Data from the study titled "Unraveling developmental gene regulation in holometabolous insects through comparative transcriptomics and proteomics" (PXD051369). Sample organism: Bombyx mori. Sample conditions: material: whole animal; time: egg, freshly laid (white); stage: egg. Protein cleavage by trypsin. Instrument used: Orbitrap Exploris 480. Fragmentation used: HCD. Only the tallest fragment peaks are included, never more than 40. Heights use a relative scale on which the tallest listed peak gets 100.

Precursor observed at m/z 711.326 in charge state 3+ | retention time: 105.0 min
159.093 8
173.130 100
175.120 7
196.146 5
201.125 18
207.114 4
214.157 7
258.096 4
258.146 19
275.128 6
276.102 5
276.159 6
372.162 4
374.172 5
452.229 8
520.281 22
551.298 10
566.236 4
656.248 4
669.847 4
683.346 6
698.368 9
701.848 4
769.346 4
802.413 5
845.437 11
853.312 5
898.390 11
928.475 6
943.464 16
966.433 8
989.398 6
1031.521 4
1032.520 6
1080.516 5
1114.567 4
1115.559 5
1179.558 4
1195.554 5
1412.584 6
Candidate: TVGMSFWQDHPYYPFEK
Certainty: very high
Theoretical neutral mass: 2130.9509 Da
Explained intensity: 59%
Cleavages seen: 8 of 16
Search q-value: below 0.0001
Observed mass: 2130.956 Da
Annotated peaks:
159.09,immonium W
173.13,a2
201.13,b2
258.15,b3
276.10,internal GMS
276.16,y2
374.17,internal PFE
520.28,y4
683.35,y5
943.46,y7
966.43,y15²⁺
1080.52,y8
1195.55,y9